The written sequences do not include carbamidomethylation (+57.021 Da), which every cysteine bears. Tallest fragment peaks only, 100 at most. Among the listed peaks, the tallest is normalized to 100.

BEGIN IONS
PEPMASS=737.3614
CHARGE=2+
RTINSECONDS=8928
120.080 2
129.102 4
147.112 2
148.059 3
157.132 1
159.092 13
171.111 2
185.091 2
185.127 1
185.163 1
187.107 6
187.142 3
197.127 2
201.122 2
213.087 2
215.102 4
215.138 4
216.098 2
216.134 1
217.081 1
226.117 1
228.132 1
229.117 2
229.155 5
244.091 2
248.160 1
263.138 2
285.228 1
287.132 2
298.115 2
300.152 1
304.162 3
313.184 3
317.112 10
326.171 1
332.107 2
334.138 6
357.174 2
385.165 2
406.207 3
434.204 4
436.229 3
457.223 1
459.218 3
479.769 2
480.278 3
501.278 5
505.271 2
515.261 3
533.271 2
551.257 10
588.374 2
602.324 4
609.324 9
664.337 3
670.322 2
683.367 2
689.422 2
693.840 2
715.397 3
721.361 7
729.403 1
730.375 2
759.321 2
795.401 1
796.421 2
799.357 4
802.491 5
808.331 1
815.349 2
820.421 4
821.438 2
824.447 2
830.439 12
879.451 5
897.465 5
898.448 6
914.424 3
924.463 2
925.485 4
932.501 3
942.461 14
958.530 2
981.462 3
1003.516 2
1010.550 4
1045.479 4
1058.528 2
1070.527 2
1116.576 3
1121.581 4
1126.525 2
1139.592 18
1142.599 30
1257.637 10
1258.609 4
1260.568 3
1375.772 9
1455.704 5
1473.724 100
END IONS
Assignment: SEDPSKDLTPTAGR
Chance of being right: 0.99
Elemental formula: C60H100N18O25 | Monoisotopic mass: 1472.7107 Da | Precursor mass error: -1.7 ppm | Matched intensity: 16% | Cleavages seen: 8 of 13 | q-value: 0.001
Peak annotations:
- 217.081: b2+
- 332.107: b3+
- 479.769: y9++
- 501.278: y5+
- 602.324: y6+
- 693.840: y13++
- 715.397: y7+
- 759.321: b7+
- 830.439: y8+
- 958.530: y9+
- 1142.599: y11+
- 1257.637: y12+

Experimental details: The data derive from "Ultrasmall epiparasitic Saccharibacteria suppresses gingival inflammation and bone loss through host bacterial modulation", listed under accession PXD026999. The origin of the sample is Schaalia odontolytica. Sample details: material: cell wall; medium: brain heart infusion (BHI) broth; time: 24 h growth; extract: mutanolysin-released cell wall proteins. Proteins were subjected to digestion with trypsin. The instrument in this experiment was Orbitrap Fusion.